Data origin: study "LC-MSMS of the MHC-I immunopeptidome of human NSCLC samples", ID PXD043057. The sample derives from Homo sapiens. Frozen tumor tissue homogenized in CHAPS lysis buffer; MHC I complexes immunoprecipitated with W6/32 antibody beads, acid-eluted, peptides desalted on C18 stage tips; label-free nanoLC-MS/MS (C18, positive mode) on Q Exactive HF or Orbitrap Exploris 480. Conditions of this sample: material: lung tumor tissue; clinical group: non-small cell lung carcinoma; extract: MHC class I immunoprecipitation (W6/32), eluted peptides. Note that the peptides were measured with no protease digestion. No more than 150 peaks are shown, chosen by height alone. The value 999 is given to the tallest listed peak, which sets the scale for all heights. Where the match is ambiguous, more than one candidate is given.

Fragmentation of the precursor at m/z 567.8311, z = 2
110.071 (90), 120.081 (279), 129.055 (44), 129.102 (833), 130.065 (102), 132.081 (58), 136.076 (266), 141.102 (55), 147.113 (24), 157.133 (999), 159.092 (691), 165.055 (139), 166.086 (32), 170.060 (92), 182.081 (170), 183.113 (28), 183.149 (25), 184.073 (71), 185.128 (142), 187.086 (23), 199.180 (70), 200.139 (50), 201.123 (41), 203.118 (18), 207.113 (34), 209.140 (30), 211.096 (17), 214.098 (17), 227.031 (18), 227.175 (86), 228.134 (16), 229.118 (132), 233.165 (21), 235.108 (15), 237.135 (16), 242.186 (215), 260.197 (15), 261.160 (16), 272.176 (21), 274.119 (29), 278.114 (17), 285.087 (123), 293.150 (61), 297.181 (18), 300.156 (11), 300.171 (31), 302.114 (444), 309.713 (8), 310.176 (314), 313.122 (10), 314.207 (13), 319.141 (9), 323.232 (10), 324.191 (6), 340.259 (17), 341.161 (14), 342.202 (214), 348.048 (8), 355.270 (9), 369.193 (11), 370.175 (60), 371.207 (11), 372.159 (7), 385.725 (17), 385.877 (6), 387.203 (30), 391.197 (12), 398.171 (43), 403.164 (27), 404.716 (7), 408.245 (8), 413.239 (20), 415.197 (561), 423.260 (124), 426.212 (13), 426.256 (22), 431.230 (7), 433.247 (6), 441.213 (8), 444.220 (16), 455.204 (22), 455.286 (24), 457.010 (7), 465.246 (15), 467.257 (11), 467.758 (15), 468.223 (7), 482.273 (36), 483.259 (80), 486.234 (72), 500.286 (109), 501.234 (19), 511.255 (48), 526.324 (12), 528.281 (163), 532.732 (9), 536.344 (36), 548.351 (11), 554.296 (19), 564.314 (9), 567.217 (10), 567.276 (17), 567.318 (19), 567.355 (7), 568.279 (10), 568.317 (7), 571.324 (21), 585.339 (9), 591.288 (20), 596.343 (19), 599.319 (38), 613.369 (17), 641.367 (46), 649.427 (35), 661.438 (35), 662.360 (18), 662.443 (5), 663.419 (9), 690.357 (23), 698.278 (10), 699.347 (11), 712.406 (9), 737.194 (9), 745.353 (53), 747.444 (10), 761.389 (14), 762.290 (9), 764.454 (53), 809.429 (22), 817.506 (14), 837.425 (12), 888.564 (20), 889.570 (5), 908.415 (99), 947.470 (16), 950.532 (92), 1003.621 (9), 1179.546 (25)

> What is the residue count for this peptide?
9 residues.

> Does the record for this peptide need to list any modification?
Nope.

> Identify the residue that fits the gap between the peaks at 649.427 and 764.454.
Delta = 115.027; match: aspartate (D) (residue mass 115.027).

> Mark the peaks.
182.081 is y(1) +Y, 310.176 is y(2) +K, 423.260 is y(3) +L, 536.344 is y(4) +I, 649.427 is y(5) +L, 764.454 is y(6) +D, 950.532 is y(7) +W, 185.128 is b(2) +AI, 371.207 is b(3) +W, 486.234 is b(4) +D, 599.319 is b(5) +L, 712.406 is b(6) +I, 293.150 is y(2)-NH3, 467.257 is y(7)-NH3²⁺, 468.223 is b(4)-H2O, 157.133 is a(2), 571.324 is a(5), 340.259 is internal-LIL, 342.202 is internal-DLI, 355.270 is internal-ILK, 415.197 is internal-IWD, 455.286 is internal-DLIL, 528.281 is internal-IWDL, 136.076 is immonium Y, 159.092 is immonium W

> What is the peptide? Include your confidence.
#1 AIWDLILKY: secure, 99%

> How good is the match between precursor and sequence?
The deviation from the calculated m/z of 567.8315 is -0.7 ppm.